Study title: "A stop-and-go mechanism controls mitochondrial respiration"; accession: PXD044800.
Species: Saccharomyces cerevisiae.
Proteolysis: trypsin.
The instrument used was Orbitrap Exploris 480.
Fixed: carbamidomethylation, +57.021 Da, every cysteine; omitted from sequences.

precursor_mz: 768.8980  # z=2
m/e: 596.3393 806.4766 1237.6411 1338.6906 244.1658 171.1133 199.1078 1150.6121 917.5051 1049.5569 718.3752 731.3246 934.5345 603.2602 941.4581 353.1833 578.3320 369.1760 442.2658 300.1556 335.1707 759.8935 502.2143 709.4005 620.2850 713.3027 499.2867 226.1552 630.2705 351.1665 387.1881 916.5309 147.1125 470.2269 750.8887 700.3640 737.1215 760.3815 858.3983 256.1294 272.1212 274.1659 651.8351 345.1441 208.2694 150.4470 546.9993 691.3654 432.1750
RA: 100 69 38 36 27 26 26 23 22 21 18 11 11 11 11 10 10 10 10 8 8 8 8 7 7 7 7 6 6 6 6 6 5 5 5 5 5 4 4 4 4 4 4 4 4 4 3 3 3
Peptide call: TPTSTDQPLPGPTPK (firm, 99%)
Mass error: -1.1 ppm
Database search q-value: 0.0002
Taxon: Saccharomyces cerevisiae
Order not shown by the fragments: P8-L9, P12-T13
Marked peaks:
* 147.1125 = y1
* 244.1658 = y2
* 442.2658 = y4
* 499.2867 = y5
* 596.3393 = y6
* 806.4766 = y8
* 934.5345 = y9
* 1049.5569 = y10
* 1150.6121 = y11
* 1237.6411 = y12
* 1338.6906 = y13
* 718.3752 = y14(2+)
* 199.1078 = b2
* 300.1556 = b3
* 387.1881 = b4
* 603.2602 = b6
* 731.3246 = b7
* 941.4581 = b9
* 226.1552 = y2-H2O
* 578.3320 = y6-H2O
* 916.5309 = y9-H2O
* 917.5051 = y9-NH3
* 369.1760 = b4-H2O
* 470.2269 = b5-H2O
* 171.1133 = a2
* 759.8935 = parent-H2O(2+)
* 760.3815 = parent-NH3(2+)
* 256.1294 = int GPT
* 353.1833 = int PGPT
* 432.1750 = int STDQ
* 502.2143 = int PTSTD
* 630.2705 = int PTSTDQ